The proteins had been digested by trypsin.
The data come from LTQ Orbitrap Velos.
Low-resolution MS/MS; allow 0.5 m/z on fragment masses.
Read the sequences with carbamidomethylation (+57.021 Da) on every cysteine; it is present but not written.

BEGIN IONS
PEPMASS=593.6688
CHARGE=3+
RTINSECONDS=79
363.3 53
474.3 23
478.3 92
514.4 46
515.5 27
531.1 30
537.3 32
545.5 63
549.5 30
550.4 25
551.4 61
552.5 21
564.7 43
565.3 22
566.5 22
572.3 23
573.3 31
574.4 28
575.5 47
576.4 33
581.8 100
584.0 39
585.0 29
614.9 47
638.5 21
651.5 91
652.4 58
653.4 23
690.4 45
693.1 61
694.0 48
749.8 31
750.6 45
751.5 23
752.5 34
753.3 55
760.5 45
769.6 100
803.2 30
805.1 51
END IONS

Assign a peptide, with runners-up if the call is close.
AVAPLVPAADALVLDSTR 99%

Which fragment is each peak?
363.3 y3; 478.3 y4; 690.4 y6; 531.1 y10++; 566.5 y11++; 614.9 y12++; 769.6 y15++; 805.1 y16++; 551.4 b6; 545.5 b12++; 651.5 b14++; 752.5 b16++; 803.2 b17++; 552.5 b6 13C

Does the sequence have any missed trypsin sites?
No.

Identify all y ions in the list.
y3, y4, y6, y10, y11, y12, y15 and y16.